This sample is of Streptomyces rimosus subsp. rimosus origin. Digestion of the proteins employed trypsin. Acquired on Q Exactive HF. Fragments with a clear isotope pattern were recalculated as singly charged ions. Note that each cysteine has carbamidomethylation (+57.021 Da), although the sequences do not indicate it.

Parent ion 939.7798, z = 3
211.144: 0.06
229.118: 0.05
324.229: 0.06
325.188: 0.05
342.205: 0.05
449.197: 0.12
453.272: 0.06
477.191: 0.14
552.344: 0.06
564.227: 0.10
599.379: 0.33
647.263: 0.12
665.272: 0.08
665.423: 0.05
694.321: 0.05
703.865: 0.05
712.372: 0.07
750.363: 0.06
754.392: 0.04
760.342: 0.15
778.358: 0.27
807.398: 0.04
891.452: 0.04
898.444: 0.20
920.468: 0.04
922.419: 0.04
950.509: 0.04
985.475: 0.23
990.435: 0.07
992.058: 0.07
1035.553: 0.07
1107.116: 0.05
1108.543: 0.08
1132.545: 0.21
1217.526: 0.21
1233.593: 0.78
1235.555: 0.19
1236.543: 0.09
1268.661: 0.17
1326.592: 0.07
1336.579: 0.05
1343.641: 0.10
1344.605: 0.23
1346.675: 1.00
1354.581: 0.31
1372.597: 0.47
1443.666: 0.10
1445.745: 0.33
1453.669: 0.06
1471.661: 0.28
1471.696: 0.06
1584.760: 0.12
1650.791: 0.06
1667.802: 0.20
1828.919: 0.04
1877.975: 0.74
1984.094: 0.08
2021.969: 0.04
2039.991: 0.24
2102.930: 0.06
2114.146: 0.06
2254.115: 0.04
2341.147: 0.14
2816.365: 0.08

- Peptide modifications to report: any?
  Yes. The peptide carries the following: cyclisation to pyroglutamate on the N-terminus.

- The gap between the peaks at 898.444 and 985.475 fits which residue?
  The interval measures 87.031 and matches serine (S), residue mass 87.032.

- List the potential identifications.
  (-17.03)-QPMHSTLPDGTSHVITFSGEIYNFR
How sure: 99%
Next best: none close

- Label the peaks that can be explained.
  712.372 [y5], 898.444 [y7], 985.475 [y8], 1132.545 [y9], 1233.593 [y10], 1346.675 [y11], 1445.745 [y12], 2039.991 [y18], 2254.115 [y20], 2341.147 [y21], 477.191 [b4], 564.227 [b5], 665.272 [b6], 778.358 [b7], 990.435 [b9], 1372.597 [b13], 1471.661 [b14], 1584.760 [b15], 2021.969 [y18-H2O], 647.263 [b6-H2O], 760.342 [b7-H2O], 1217.526 [b12-H2O], 1354.581 [b13-H2O], 1667.802 [b16-H2O], 449.197 [a4], 750.363 [a7], 1344.605 [a13], 1443.666 [a14], 211.144 [internal-LP]

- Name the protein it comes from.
  asparagine synthase (glutamine-hydrolyzing) (asnO2, A0ABY3YU25), residues 61 to 85.

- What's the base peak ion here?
  m/z 1346.675 corresponds to y11, i.e. the last 11 residues (ITFSGEIYNFR), charge 1+.

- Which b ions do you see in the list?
  b4, b5, b6, b7, b9, b13, b14 and b15.

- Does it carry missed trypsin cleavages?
  Zero.